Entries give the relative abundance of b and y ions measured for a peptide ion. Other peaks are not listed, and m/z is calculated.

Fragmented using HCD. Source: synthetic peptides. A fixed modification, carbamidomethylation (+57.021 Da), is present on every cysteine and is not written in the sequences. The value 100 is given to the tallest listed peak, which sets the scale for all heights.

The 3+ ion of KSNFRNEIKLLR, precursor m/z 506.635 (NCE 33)
175.119(49.4) y1
265.195(0.6) y4(2+)
288.203(6.8) y2
321.737(2.0) y5(2+)
330.177(1.8) b3
401.287(6.8) y3
438.720(2.1) b7(2+)
521.330(1.6) y8(2+)
529.382(7.8) y4
559.309(1.0) b9(2+)
594.864(2.6) y9(2+)
615.851(2.1) b10(2+)
642.466(3.2) y5
651.886(22.6) y10(2+)
695.402(100.0) y11(2+)
876.432(1.7) b7
885.552(1.1) y7
989.516(3.5) b8

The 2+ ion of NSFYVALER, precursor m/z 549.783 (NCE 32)
175.119(18.9) y1
202.082(36.0) b2
244.645(0.1) y4(2+)
294.179(0.7) y5(2+)
304.162(6.0) y2
349.151(44.8) b3
375.711(1.3) y6(2+)
417.246(14.6) y3
449.245(0.5) y7(2+)
488.283(68.0) y4
512.214(2.9) b4
587.351(80.8) y5
611.282(0.4) b5
682.320(0.1) b6
750.414(100.0) y6
897.483(48.8) y7
984.515(5.8) y8

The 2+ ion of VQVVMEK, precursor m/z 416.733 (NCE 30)
147.113(28.0) y1
228.134(57.2) b2
253.636(1.5) y4(2+)
276.155(32.8) y2
327.203(13.1) b3
407.196(63.3) y3
506.264(40.6) y4
605.333(100.0) y5
733.391(30.1) y6

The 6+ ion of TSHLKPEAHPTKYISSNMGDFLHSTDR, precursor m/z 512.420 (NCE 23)
175.119(3.5) y1
189.087(2.1) b2
284.166(1.7) b5(2+)
290.146(0.2) y2
292.484(0.4) y7(3+)
308.146(6.6) y5(2+)
326.146(2.0) b3
330.826(0.6) y8(3+)
334.510(1.5) b9(3+)
349.833(1.5) y9(3+)
364.688(3.8) y6(2+)
391.194(1.2) y3
393.513(6.1) y10(3+)
397.214(0.3) b7(2+)
400.544(0.3) b11(3+)
431.528(2.4) y11(3+)
432.732(0.5) b8(2+)
438.222(14.1) y7(2+)
439.230(2.8) b4
443.242(1.0) b12(3+)
460.538(0.3) y12(3+)
478.226(9.7) y4
495.736(15.6) y8(2+)
497.597(0.9) b13(3+)
501.262(11.6) b9(2+)
524.246(100.0) y9(2+)
535.291(2.1) b14(3+)
564.302(2.1) b15(3+)
589.767(21.9) y10(2+)
593.313(2.8) b16(3+)
615.284(5.8) y5
631.327(10.0) b17(3+)
646.788(3.7) y11(2+)
664.359(0.5) b12(2+)
690.304(1.4) y12(2+)
728.369(1.0) y6
732.357(0.7) b20(3+)
875.437(0.4) y7
1047.485(0.4) y9

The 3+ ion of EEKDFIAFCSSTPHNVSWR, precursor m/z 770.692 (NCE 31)
175.119(29.8) y1
259.092(3.8) b2
387.187(3.4) b3
399.704(17.3) y6(2+)
448.230(75.8) y3
498.754(4.9) y8(2+)
502.214(11.7) b4
542.270(4.9) y9(2+)
547.299(10.5) y4
585.786(7.4) y10(2+)
649.283(12.4) b5
661.342(34.6) y5
665.802(23.7) y11(2+)
739.336(30.8) y12(2+)
762.367(26.3) b6
774.854(43.7) y13(2+)
798.401(19.1) y6
831.396(25.3) y14(2+)
833.404(7.3) b7
895.453(100.0) y7
904.930(13.5) y15(2+)
962.444(22.8) y16(2+)
996.501(14.4) y8
1083.533(11.0) y9
1170.565(16.2) y10
1330.596(10.5) y11